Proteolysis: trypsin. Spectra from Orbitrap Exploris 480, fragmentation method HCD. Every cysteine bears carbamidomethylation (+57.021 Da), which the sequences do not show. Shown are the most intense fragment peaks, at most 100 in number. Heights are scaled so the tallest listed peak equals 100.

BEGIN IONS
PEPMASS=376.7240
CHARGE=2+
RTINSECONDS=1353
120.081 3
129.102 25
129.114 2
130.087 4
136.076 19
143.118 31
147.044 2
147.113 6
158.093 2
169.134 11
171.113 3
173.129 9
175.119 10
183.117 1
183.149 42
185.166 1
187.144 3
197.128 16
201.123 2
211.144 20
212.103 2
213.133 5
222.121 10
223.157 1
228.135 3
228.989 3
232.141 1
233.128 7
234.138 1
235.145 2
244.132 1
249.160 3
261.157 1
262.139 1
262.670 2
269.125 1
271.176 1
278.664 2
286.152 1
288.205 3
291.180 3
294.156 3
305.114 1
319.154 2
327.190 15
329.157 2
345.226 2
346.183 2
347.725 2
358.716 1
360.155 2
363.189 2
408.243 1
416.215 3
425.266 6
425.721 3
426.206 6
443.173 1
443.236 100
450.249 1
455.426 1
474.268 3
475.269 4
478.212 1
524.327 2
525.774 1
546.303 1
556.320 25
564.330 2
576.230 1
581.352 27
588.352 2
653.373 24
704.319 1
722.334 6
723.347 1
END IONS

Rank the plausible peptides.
{"VPLPNGR": 0.99}

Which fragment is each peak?
| m/z | ion |
|---|---|
| 129.11 | imm R |
| 158.09 | y1-NH3+ |
| 169.13 | a2+ |
| 175.12 | y1+ |
| 183.15 | int PL-CO |
| 197.13 | b2+ |
| 211.14 | int PL |
| 212.10 | int PN |
| 222.12 | y4++ |
| 232.14 | y2+ |
| 269.13 | int PNG |
| 278.66 | y5++ |
| 327.19 | y6++ |
| 329.16 | y3-NH3+ |
| 346.18 | y3+ |
| 426.21 | y4-NH3+ |
| 443.24 | y4+ |
| 556.32 | y5+ |
| 653.37 | y6+ |

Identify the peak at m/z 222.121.
That peak, m/z 222.121, is y4++: the last 4 residues (PNGR), charge 2+.

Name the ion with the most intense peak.
The peak at m/z 443.236 is assigned to y4+, which represents the last 4 residues (PNGR), charge 1+.